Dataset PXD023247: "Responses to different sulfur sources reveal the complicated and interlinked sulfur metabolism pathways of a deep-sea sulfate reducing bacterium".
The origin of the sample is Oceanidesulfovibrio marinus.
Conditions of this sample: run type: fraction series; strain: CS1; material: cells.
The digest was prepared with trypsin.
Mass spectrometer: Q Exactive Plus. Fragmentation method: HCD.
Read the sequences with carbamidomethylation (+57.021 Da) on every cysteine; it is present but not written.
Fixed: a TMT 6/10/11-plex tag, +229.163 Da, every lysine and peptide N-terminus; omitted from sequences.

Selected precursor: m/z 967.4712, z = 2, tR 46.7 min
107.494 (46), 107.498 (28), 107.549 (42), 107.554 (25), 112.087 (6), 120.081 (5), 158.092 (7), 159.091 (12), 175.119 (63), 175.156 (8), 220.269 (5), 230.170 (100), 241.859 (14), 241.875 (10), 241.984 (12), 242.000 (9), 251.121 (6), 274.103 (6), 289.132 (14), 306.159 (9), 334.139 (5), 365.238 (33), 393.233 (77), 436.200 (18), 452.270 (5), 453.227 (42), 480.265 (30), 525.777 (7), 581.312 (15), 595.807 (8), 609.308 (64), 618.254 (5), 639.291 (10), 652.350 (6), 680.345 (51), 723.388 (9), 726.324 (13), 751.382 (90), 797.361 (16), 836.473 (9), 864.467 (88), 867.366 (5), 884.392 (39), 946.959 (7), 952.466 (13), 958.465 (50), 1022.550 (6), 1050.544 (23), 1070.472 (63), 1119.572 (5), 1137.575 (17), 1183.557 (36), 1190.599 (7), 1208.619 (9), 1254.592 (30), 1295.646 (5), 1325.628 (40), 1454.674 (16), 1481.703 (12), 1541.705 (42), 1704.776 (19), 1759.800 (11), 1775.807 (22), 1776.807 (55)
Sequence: YSEAAIWSASGEFMR - confident
Formula: C84[13C]4H129N20[15N]O26S
Calculated monoisotopic mass: 1932.9243 Da
Bond coverage: 13 of 14
Annotation: 175.119 y1, 306.159 y2, 453.227 y3, 639.291 y5, 726.324 y6, 797.361 y7, 884.392 y8, 1070.472 y9, 1183.557 y10, 1254.592 y11, 1325.628 y12, 1454.674 y13, 1541.705 y14, 393.233 b1, 480.265 b2, 609.308 b3, 680.345 b4, 751.382 b5, 864.467 b6, 1050.544 b7, 1137.575 b8, 1208.619 b9, 1295.646 b10, 1481.703 b12, 158.092 y1-NH3, 289.132 y2-NH3, 436.200 y3-NH3, 867.366 y8-NH3, 1119.572 b8-H2O, 1190.599 b9-H2O, 365.238 a1, 452.270 a2, 581.312 a3, 652.350 a4, 723.388 a5, 836.473 a6, 1022.550 a7, 958.465 parent-H2O(2+), 274.103 int. SGE, 334.139 int. GEF, 112.087 immonium R-NH3, 120.081 immonium F, 159.091 immonium W, 230.170 whole tag